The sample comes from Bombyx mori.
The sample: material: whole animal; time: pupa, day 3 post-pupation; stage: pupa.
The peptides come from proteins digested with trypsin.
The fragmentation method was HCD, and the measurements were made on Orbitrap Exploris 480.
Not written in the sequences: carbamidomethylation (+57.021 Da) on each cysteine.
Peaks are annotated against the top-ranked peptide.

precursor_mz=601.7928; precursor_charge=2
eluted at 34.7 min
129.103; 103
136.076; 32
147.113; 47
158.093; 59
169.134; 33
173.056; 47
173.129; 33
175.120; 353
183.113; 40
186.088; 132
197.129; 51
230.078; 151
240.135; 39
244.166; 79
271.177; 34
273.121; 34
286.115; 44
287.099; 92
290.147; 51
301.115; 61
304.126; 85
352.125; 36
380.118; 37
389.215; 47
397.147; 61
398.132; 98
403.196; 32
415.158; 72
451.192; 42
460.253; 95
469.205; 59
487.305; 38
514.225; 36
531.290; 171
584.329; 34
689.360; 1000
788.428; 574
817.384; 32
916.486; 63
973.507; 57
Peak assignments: 175.120 [y1] | 290.147 [y2] | 389.215 [y3] | 460.253 [y4] | 531.290 [y5] | 689.360 [y7] | 788.428 [y8] | 916.486 [y9] | 973.507 [y10] | 230.078 [b3] | 287.099 [b4] | 415.158 [b5] | 514.225 [b6] | 158.093 [y1-NH3] | 273.121 [y2-NH3] | 397.147 [b5-H2O] | 398.132 [b5-NH3] | 173.056 [internal GD] | 186.088 [internal GQ] | 301.115 [internal DGQ]
Plausible peptides:
  GGDGQVSAAAVDR	99%
Mods: none
Calculated monoisotopic mass: 1201.5687 Da
Explained intensity: 78%
Bond coverage: 9 of 12
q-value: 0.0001
Protein: Yellow-h3 (101737681, A0A8R2QYY3)
Stretches of unproven order: G1-D3, S7-A8